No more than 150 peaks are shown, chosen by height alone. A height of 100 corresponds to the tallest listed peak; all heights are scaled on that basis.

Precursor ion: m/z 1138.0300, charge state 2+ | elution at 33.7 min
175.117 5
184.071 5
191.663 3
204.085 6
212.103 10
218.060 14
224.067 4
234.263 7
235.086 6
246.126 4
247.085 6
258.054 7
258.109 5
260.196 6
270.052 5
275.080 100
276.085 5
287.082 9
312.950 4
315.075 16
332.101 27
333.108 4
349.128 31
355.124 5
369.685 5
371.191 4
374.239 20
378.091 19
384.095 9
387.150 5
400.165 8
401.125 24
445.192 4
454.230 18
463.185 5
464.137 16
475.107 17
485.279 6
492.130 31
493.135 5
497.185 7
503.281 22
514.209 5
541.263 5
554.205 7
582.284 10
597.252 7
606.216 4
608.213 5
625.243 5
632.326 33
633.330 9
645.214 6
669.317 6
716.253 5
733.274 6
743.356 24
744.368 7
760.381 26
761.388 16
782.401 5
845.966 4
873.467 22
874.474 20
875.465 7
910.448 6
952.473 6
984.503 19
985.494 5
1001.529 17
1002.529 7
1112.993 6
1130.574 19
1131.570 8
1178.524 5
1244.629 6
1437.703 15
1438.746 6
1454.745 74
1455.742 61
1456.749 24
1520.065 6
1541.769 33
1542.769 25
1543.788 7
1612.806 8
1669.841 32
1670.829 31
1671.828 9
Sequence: NC(cam)GC(cam)LGASPNLEQLQEENLK as its M+1 isotope (prob. 90%)
PTMs: carbamidomethylation on C2 and carbamidomethylation on C4; Calculated monoisotopic mass: 2273.0416 Da; Explained intensity: 73%; Bonds covered: 15 of 19; Protein: Arginine--tRNA ligase, cytoplasmic (RARS1, P54136); Position in protein: 31-50; Organism: Homo sapiens; Neutral mass: 2274.045 Da (M+1 peak); Residues the ladder does not order: N1-C2, P9-L11, L19-K20
Peak identities:
212.103  internal-PN
218.060  internal-C(cam)G
247.085  a2
258.054  b2-NH3
258.109  internal-EQ
260.196  y2
275.080  b2
276.085  b2 M+1
315.075  b3-NH3
332.101  b3
333.108  b3 M+1
371.191  internal-LEQ
374.239  y3
378.091  internal-C(cam)GC(cam)
387.150  internal-QEE
454.230  internal-PNLE
464.137  a4
475.107  b4-NH3
492.130  b4
493.135  b4 M+1
503.281  y4
582.284  internal-PNLEQ
632.326  y5
633.330  y5 M+1
645.214  b6-NH3
716.253  b7-NH3
733.274  b7
743.356  y6-NH3
760.381  y6
761.388  y6 M+1
873.467  y7
874.474  y7 M+1
984.503  y8-NH3
1001.529  y8
1002.529  y8 M+1
1130.574  y9
1131.570  y9 M+1
1437.703  y12-NH3
1454.745  y12
1455.742  y12 M+1
1456.749  y12 M+2
1541.769  y13
1542.769  y13 M+1
1612.806  y14
1669.841  y15

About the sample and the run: This one is from Homo sapiens. Experimental condition: material: lung tissue; clinical group: lung squamous cell carcinoma tumor; method: label-free LC-MS/MS, Q Exactive, basic reversed-phase fractionation; fraction: bRPLC fraction 10. The digestion used trypsin. The method of fragmentation was HCD.